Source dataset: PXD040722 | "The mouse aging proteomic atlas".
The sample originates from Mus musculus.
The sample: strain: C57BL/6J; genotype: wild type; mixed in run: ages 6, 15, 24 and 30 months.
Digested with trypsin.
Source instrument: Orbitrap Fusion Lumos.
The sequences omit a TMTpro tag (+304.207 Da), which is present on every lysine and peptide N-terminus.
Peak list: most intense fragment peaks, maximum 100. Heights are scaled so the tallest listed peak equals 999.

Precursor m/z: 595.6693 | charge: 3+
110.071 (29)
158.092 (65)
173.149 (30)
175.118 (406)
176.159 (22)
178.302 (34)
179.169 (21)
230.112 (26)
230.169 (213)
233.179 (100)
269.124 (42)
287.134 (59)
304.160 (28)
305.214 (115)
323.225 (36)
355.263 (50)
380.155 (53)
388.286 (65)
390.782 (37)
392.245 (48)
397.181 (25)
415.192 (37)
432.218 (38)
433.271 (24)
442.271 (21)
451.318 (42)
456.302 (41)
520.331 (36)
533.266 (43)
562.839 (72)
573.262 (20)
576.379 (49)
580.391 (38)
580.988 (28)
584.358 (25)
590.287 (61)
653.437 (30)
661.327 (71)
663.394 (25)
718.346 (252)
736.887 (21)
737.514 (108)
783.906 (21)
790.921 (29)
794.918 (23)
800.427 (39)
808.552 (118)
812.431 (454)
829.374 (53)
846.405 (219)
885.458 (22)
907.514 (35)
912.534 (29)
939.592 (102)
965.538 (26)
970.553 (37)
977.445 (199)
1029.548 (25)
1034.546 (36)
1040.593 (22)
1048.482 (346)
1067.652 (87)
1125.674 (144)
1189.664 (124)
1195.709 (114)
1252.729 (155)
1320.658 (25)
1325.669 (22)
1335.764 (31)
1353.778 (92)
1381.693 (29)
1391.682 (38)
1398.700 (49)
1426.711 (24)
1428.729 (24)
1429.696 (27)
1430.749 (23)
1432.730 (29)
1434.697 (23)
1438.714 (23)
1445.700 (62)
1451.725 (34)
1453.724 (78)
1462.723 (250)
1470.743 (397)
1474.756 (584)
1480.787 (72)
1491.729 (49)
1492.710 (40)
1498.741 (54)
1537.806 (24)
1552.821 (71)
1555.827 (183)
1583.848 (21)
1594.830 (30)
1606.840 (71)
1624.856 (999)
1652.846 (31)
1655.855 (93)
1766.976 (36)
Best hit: KAMQGAGTQER - 99%
Molecular formula: C62[13C]14H131N19[15N]4O23S; Error: +0.0 ppm; Share of listed intensity explained: 34%; Protein match: Annexin A7 (Anxa7, Q07076); Taxon: Mus musculus; Observed mass: 1783.986 Da; Residues the ladder does not order: none
Peak assignments:
158.092  y1-NH3
175.118  y1
230.112  internal-AGT
287.134  y2-NH3
304.160  y2
305.214  cleaved tag
415.192  y3-NH3
432.218  y3
533.266  y4
562.839  b5++
573.262  y5-NH3
590.287  y5
661.327  y6
718.346  y7
737.514  b1
808.552  b2
829.374  y8-NH3
846.405  y8
939.592  b3
977.445  y9
1048.482  y10
1067.652  b4
1195.709  b6
1252.729  b7
1335.764  b8-H2O
1353.778  b8